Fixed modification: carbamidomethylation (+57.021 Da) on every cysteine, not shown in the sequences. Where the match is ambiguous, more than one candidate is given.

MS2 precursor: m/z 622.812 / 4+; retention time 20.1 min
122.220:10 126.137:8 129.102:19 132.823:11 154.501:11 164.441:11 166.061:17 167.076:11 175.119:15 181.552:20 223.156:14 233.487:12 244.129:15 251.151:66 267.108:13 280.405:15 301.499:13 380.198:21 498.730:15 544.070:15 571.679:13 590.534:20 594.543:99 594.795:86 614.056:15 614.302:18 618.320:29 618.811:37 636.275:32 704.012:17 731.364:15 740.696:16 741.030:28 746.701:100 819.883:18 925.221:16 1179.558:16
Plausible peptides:
* LHETLKQCQDLKTEKSQMDR: 0.90
Chemical formula: C102H174N32O36S2; Explained intensity: 56%; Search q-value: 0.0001; Source protein: Nuclear mitotic apparatus protein 1 (NUMA1, Q14980); Location: 292-311; Organism: Homo sapiens; Measured neutral mass: 2487.219 Da
Peak assignments:
175.119,y1
223.156,a2
251.151,b2
380.198,b3
594.543,y19 4+
594.795,y19 4+ isotope
618.320,y10 2+
636.275,y5
731.364,y12-NH3 2+
746.701,y18 3+
819.883,y13 2+
1179.558,y19-NH3 2+

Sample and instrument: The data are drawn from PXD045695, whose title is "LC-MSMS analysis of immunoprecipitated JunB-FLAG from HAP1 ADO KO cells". The sample analysed here came from Homo sapiens. Sample details: strain: HAP1; material: cells; genotype: ADO knockout, transfected with JUNB-FLAG plasmid; health: chronic myelogenous leukemia derived cell line; treatment: non-targeting control siRNA; dose: 25 nM siRNA; medium: IMDM; extract: JUNB-FLAG immunoprecipitation (Flag-Trap), Arg-C digest. Acquisition details: instrument Orbitrap Eclipse, fragmentation HCD.